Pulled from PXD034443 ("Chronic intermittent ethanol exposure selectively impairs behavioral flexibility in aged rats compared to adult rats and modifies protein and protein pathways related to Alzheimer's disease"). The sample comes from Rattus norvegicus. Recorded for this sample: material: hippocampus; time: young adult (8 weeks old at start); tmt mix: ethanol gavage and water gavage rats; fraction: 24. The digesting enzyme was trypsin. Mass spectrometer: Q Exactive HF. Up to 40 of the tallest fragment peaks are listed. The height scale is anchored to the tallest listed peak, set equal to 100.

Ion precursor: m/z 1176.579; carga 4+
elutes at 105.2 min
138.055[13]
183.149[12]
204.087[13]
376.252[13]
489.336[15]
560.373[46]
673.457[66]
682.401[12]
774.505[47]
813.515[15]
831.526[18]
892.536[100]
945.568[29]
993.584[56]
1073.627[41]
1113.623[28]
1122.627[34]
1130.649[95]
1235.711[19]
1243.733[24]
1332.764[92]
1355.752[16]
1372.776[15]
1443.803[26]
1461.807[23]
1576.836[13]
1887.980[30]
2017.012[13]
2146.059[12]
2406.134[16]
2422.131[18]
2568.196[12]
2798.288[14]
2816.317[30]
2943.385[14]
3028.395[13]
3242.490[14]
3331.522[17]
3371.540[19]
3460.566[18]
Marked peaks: 376.252 (b1), 489.336 (b2), 560.373 (b3), 673.457 (b4), 682.401 (y6), 774.505 (b5), 813.515 (b6-H2O), 831.526 (b6), 892.536 (y8), 945.568 (b7), 993.584 (y9), 1073.627 (b8), 1113.623 (b9-NH3), 1122.627 (y10), 1130.649 (b9), 1235.711 (y11), 1243.733 (b10), 1332.764 (y12), 1355.752 (b11-NH3), 1372.776 (b11), 1443.803 (b12), 1461.807 (y13), 1576.836 (y14), 1887.980 (y17), 2798.288 (b23-H2O), 2816.317 (b23), 2943.385 (y25), 3028.395 (b25), 3242.490 (b27), 3331.522 (y29), 3371.540 (b28), 3460.566 (y30)
Candidate: (+304.21)-ALALTGNQGIEAAMDWLMEHEDDPDVDEPLETPLSHILGR, very strong
PTMs: a TMTpro tag on the N-terminus | Formula: C198[13C]7H321N51[15N]2O69S2 | Calculated monoisotopic mass: 4702.2856 Da | Backbone bonds with an ion: 23 of 39 | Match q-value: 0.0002